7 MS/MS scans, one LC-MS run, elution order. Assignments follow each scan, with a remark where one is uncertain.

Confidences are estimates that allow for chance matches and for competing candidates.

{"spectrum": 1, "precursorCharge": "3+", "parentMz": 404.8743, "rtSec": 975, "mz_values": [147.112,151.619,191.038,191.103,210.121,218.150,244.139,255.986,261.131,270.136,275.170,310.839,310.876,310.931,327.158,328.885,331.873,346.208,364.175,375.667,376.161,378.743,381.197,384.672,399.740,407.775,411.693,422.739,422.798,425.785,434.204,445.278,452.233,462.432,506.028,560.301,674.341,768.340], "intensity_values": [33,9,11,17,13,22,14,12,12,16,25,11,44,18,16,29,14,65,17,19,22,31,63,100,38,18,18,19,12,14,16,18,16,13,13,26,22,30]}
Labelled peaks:
147.112 y1
218.150 y2
275.170 y3
346.208 y4
445.278 y5
560.301 y6
674.341 y7
244.139 b2
381.197 b3
191.103 b3++
452.233 b4
270.136 b5++
327.158 b6++
768.340 b7
384.672 b7++
434.204 b8++
364.175 b3-NH3
261.131 b5-H2O++
375.667 b7-H2O++
376.161 b7-NH3++
Suggested sequence: SRHASNDVAGAK
P(correct): 99%
Modifications: none
Precursor mass error: +0.3 ppm
Backbone bonds with an ion: 10 of 11
Termini: one end was not made by the enzyme
Residues whose order the peaks leave open: S1-R2

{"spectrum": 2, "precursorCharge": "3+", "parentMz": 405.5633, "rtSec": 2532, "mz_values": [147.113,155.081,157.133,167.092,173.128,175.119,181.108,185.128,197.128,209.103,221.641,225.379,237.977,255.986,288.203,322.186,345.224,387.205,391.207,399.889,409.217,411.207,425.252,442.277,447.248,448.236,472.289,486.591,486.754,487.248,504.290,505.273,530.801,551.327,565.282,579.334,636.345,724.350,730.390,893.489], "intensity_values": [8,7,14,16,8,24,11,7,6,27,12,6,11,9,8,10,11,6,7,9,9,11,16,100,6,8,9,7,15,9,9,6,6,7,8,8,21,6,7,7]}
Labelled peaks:
175.119 y1
288.203 y2
345.224 y3
442.277 y4
221.641 y4++
579.334 y5
893.489 y8
447.248 y8++
209.103 b2
322.186 b3
409.217 b4
636.345 b6
387.205 b7++
425.252 y4-NH3
530.801 y10-NH3++
391.207 b4-H2O
504.290 b5-H2O
181.108 a2
399.889 p-NH3+++
155.081 internal PG
157.133 internal AI-CO
185.128 internal AI
Suggested sequence: HAISLNHPGIR
P(correct): 99%
Modifications: none
Precursor mass error: +0.1 ppm
Backbone bonds with an ion: 8 of 10
Termini: one end was not made by the enzyme
Residues whose order the peaks leave open: H1-A2, L5-N6

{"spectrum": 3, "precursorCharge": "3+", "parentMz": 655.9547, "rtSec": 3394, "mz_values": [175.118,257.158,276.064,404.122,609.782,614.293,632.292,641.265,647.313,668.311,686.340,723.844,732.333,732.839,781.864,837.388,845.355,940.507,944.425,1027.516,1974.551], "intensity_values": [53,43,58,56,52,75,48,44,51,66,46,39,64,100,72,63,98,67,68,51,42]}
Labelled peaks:
614.293 y5
845.355 y7
944.425 y8
632.292 y11++
732.333 y13++
781.864 y14++
276.064 b2
404.122 b3
837.388 y15-NH3++
732.839 y13++ isotope
Suggested sequence: DC[+57.0215]QVEAGYVVC[+57.0215]AGSEH[+57.0215]K
P(correct): 30%
Could also be: DC[+57.0215]QVEAGYVVC[+57.0215]AGSE[+57.0215]HK (5%)
Positional isomers that this scan does not fully resolve.

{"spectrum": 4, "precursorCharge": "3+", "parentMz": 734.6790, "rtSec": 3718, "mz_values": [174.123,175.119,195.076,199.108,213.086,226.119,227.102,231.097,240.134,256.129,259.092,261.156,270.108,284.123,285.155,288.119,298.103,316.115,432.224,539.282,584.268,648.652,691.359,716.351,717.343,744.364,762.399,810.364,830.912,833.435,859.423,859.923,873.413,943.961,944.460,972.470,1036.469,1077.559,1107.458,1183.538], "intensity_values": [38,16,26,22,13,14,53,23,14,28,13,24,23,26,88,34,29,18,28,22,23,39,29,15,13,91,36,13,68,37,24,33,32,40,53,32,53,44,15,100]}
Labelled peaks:
261.156 y2
691.359 y6
762.399 y7
833.435 y8
1077.559 y10
539.282 y10++
830.912 y15++
943.961 y17++
316.115 b2
298.103 b2-H2O
1107.458 b9-H2O
288.119 a2
584.268 internal PENKD
944.460 y17++ isotope
Suggested sequence: EE[+57.0215]PEPENKDPFAASETINK
P(correct): 15%
Could also be: E[+57.0215]EPEPENKDPFAASETINK (10%); [+57.0215]-EEPEPENKDPFAASETINK (10%)
Positional isomers that this scan does not fully resolve.

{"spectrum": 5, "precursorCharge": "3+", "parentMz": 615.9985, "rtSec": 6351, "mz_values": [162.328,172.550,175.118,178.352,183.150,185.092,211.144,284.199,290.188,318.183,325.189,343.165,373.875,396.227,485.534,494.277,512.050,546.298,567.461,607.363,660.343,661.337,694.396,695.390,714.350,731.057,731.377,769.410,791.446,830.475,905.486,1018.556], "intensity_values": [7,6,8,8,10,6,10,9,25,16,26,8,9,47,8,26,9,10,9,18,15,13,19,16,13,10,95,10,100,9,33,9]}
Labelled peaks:
175.118 y1
494.277 y4
607.363 y5
694.396 y6
791.446 y7
396.227 y7++
905.486 y8
1018.556 y9
318.183 b2
546.298 b4
660.343 b5
731.377 b6
714.350 b6-NH3
290.188 a2
183.150 internal PL-CO
185.092 internal PS
211.144 internal PL
325.189 internal PLN
343.165 internal IDN
Suggested sequence: [+57.0215]-LFIDNAPLNPSIATFR
P(correct): 70%

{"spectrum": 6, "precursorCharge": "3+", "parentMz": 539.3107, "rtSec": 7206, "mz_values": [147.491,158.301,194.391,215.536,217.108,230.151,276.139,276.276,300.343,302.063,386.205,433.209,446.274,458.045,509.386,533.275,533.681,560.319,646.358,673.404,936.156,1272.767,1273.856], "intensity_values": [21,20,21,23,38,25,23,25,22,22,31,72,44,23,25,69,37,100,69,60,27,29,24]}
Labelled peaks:
446.274 y4
560.319 y5
673.404 y6
386.205 b3
533.275 b4
646.358 b5
230.151 a2
Suggested sequence: [+57.0215]-SLQFLPSIINASLR
P(correct): 35%

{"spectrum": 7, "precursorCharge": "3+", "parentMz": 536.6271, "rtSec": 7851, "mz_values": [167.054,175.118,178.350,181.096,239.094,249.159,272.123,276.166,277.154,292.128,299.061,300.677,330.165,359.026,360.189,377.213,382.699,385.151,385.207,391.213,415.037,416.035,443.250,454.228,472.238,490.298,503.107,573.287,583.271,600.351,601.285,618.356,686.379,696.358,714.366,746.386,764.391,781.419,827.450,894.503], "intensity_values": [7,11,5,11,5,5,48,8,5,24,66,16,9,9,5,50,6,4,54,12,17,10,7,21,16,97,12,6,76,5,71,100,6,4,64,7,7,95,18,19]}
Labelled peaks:
175.118 y1
276.166 y2
377.213 y3
490.298 y4
618.356 y5
781.419 y6
391.213 y6++
894.503 y7
272.123 b2
385.207 b3
472.238 b4
601.285 b5
714.366 b6
827.450 b7
360.189 y3-NH3
600.351 y5-H2O
300.677 y5-H2O++
764.391 y6-NH3
382.699 y6-NH3++
454.228 b4-H2O
583.271 b5-H2O
696.358 b6-H2O
573.287 a5
249.159 internal LY-CO
277.154 internal LY
292.128 internal YQ
330.165 internal LSE
443.250 internal LSEI
Suggested sequence: [+57.0215]-VDLSEILYQITTR
P(correct): 70%

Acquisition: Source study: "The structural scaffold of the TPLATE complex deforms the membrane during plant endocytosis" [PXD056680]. Taxonomy: Arabidopsis thaliana. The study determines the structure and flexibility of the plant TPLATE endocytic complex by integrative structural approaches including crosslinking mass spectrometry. Purified TPLATE complex crosslinked with DSSO in solution, reduced, alkylated, Trypsin/LysC digested; nanoLC on 50 cm μPAC C18 column, Orbitrap Fusion Lumos data-dependent acquisition with stepped HCD. Protease for the digest: trypsin.